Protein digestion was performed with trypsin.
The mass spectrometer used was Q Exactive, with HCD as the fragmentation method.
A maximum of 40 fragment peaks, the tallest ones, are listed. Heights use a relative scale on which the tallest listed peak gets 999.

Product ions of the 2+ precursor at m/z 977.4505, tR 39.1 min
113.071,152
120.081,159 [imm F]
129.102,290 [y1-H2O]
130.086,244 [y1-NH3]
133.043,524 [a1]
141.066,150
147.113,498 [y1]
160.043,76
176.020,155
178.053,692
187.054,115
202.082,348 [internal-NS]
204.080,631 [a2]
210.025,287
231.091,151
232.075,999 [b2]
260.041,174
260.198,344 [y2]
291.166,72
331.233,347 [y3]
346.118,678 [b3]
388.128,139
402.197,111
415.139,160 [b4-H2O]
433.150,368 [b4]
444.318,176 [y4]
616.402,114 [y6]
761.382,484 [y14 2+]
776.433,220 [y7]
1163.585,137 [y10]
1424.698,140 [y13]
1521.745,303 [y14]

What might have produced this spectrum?
C[+57.0215]ANSPGGFNC[+57.0215]LC[+57.0215]TALAIK - 99%

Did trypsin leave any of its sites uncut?
No site was missed.

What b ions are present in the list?
b2, b3 and b4.